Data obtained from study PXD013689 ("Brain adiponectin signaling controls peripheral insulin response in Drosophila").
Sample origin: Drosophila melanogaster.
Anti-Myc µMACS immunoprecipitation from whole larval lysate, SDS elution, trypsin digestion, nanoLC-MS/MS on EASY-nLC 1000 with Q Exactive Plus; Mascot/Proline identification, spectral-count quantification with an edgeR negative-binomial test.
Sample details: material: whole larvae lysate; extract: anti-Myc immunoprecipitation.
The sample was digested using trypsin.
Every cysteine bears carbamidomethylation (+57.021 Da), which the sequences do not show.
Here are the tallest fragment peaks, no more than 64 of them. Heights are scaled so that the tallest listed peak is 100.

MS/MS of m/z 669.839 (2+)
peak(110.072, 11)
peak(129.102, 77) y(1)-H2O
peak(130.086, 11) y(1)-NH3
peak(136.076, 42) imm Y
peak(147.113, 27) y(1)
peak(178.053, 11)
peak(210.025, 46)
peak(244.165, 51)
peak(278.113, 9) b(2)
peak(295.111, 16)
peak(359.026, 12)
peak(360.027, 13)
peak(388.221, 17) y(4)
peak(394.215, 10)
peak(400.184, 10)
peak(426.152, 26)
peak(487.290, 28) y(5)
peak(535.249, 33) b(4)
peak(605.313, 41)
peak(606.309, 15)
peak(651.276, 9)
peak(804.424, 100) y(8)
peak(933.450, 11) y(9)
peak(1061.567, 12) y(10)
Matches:
#1 YNKEPGYVGPSK | 99%
Mods: none; Calculated mass: 1337.6616 Da; Bonds covered: 6 of 11; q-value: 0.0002; Protein match: Protein 4.1 homolog (cora, Q9V8R9); Measured neutral mass: 1337.663 Da; Residues whose order the peaks leave open: Y1-N2, P5-Y7, G9-S11